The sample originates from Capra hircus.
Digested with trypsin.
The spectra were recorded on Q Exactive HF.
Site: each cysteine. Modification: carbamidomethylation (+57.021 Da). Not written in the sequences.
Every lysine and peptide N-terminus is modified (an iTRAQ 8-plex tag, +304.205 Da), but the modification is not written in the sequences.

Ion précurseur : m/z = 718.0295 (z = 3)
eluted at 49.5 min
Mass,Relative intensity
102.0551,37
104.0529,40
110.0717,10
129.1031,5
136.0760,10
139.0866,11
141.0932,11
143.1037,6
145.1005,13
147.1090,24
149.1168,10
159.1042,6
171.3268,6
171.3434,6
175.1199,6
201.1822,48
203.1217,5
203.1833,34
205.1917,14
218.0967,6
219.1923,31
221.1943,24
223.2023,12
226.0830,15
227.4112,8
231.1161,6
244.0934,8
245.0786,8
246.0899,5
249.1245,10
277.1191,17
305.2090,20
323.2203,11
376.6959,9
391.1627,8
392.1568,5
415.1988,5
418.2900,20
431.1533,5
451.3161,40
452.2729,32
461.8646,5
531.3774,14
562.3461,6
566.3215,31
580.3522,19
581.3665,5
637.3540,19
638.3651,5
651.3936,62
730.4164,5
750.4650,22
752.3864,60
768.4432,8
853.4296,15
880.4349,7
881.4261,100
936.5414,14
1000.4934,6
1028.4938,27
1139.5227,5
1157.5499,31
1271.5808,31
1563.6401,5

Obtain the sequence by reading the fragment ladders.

The precursor's neutral mass is 2151.067 Da, given m/z 718.0295 and charge 3+.

Reading the y ions from the C-terminus, with water plus a proton (19.018) as the start:
y1 451.3161: +432.2983 = K(+304.21)
y2 580.3522: +129.0361 = E
y3 651.3936: +71.0414 = A
y4 750.4650: +99.0714 = V
The last y ion falls 1401.61 short of MH+, which corresponds to an open gap

Reading the b ions from the N-terminus, with a proton (1.007) as the start:
b1 452.2729: +451.2656 = F with the terminal +304.21
b2 566.3215: +114.0486 = N
b3 637.3540: +71.0325 = A
b4 752.3864: +115.0324 = D
b5 881.4261: +129.0397 = E
b6 1028.4938: +147.0677 = F
b7 1157.5499: +129.0561 = E
b8 1271.5808: +114.0309 = N

From b 1271.5808, y 750.4650 and the neutral mass: 131.04 = M

With a calculated mass of 2151.077 Da, FNADEFENMVAEK is the matched peptide.

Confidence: near certain, 99%
Matched peaks: 102.0551 -> Imm-E, 104.0529 -> Imm-M, 203.1217 -> int. MV-CO, 218.0967 -> int. NM-CO, 226.0830 -> int. EN-H2O, 231.1161 -> int. MV, 244.0934 -> int. EN, 246.0899 -> int. NM, 249.1245 -> int. EF-CO, 277.1191 -> int. EF, 305.2090 -> whole tag, 451.3161 -> y1, 452.2729 -> b1, 562.3461 -> y2-H2O, 566.3215 -> b2, 580.3522 -> y2, 637.3540 -> b3, 651.3936 -> y3, 750.4650 -> y4, 752.3864 -> b4, 853.4296 -> a5, 881.4261 -> b5, 1000.4934 -> a6, 1028.4938 -> b6, 1139.5227 -> b7-H2O, 1157.5499 -> b7, 1271.5808 -> b8